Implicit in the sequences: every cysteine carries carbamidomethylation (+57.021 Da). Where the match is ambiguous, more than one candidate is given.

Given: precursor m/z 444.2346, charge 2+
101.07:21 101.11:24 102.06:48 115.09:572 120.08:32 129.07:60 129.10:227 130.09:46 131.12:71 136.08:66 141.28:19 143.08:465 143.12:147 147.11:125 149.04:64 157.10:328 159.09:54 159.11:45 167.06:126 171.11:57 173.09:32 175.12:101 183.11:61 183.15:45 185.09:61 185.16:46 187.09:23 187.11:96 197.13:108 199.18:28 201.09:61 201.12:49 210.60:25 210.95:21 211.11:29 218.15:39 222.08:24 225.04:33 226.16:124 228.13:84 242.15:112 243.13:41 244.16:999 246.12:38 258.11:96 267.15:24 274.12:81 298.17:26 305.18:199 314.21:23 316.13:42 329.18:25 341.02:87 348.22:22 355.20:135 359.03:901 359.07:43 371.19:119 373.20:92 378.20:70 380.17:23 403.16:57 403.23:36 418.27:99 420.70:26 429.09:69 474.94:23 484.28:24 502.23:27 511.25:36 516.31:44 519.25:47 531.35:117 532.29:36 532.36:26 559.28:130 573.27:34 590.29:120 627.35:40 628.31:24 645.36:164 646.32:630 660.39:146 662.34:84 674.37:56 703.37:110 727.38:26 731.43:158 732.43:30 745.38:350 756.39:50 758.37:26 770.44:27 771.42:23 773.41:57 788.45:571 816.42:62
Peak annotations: 101.11: imm(K), 102.06: imm(E), 115.09: a2, 129.10: y1-H2O, 130.09: y1-NH3, 143.08: b2, 147.11: y1, 159.09: imm(W), 226.16: y2-H2O, 242.15: b3, 244.16: y2, 329.18: b4, 355.20: y3-H2O, 373.20: y3, 403.16: int. SWE, 502.23: int. VSWE, 559.28: y4, 628.31: y5-H2O, 646.32: y5, 727.38: y6-H2O, 745.38: y6, 816.42: y7
Best hit: AAVSWEPK
Confidence: very strong, 99%
Not ruled out: none close
Modified residues: none
Precursor mass error: -0.2 ppm
Bonds covered: 7 of 7
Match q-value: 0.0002
Measured neutral mass: 886.455 Da
Stretches of unproven order: none
Probable co-eluting peptide: VGAELISAK (2+, m/z 444.26): 157.10: b2, 218.15: y2, 228.13: b3, 305.18: y3, 418.27: y4, 531.35: y5, 660.39: y6, 731.43: y7, 788.45: y8

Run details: Organism(s): Marchantia polymorpha. Experimental condition: run type: fraction series; material: thallus with rhizoids; pooled conditions: Tak-1, Tak-2, Mpfer-1, Mpmri-1; extract: strong cation exchange fractionation; fraction: SCX fraction 6. The digesting enzyme was trypsin. Precursors were fragmented using HCD; instrument: Q Exactive Plus.